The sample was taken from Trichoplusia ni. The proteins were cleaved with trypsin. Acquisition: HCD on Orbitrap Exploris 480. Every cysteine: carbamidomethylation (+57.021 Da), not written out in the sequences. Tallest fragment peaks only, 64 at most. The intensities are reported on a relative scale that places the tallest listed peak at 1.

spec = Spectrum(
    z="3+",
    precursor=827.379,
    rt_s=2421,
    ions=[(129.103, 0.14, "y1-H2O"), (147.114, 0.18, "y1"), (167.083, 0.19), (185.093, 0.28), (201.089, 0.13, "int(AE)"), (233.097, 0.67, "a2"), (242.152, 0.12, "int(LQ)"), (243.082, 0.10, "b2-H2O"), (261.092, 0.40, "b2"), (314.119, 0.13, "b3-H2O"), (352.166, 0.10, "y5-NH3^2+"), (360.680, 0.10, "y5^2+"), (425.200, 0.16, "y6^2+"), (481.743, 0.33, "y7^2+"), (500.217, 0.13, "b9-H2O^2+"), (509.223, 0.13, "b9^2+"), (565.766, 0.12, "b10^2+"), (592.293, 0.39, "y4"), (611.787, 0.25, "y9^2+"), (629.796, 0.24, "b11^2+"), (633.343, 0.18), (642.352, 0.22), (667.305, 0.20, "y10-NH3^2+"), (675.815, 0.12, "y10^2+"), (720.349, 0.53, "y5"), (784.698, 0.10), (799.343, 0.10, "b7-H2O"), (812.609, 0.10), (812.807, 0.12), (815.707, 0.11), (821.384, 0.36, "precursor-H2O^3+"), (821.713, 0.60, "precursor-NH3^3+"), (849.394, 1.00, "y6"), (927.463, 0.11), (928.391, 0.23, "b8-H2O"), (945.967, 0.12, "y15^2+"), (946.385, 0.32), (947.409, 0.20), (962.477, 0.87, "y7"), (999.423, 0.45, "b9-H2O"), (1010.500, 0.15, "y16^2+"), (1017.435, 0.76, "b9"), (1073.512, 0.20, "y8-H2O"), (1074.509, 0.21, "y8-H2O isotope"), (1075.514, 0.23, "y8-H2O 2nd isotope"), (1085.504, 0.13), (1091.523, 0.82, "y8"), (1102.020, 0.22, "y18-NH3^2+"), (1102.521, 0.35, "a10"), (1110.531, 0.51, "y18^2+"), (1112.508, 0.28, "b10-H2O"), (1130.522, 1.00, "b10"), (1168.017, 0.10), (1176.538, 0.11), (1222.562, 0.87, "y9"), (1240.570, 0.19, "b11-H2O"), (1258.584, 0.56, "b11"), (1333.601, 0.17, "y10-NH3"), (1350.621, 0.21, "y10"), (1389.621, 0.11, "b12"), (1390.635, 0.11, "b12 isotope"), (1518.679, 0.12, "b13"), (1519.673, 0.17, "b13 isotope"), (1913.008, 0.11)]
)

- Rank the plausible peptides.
  EMAEERAEALQMELEQCREK
Estimated confidence: 99%

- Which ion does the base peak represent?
  You are looking at y6 at m/z 849.394, which corresponds to the last 6 residues (EQCREK), charge 1+.

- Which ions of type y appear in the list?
  y1, y4, y5, y6, y7, y8, y9, y10, y15, y16 and y18.

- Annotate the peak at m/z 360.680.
  The identity of the m/z 360.680 peak is y5^2+: the last 5 residues (QCREK), charge 2+.

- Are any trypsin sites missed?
  Yes, 2: after R6 and R18.